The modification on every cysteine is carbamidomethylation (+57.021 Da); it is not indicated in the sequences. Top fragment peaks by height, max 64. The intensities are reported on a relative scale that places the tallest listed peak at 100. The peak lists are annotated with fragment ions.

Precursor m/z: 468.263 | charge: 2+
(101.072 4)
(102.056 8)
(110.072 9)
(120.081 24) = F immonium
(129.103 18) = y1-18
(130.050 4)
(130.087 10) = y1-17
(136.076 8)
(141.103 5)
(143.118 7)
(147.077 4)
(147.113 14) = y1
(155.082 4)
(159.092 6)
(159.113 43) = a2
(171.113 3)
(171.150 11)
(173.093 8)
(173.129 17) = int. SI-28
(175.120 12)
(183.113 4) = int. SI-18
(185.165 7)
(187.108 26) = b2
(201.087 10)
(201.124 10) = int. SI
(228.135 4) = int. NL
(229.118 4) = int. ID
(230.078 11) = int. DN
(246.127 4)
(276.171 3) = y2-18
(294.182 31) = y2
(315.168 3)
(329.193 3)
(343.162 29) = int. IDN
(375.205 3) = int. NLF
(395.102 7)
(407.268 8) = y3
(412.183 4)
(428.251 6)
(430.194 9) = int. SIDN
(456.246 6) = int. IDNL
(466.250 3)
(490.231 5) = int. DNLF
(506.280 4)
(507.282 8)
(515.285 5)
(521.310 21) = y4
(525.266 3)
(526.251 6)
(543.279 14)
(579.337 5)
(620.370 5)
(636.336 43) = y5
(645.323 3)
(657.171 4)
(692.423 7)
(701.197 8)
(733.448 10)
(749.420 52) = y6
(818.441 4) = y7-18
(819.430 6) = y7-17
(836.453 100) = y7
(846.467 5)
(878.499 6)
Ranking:
* VSIDNLFK, secure, 99%
Chemical formula: C43H70N10O13; Calculated monoisotopic mass: 934.5124 Da; Explained intensity: 68%; Bond coverage: 7 of 7; From protein: Syntaxin, putative (Tb09.211.3920, Q38DB7); Taxon: Trypanosoma brucei; Observed mass: 934.511 Da; Residues the ladder does not order: none

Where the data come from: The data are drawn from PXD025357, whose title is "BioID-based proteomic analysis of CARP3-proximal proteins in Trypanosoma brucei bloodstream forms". organism=Trypanosoma brucei. Sample details: material: cells; time: bloodstream form. The proteins underwent trypsin digestion. Spectrometer: Q Exactive. The peak lists were processed by MaxQuant, which moves fragments of known charge to their 1+ m/z.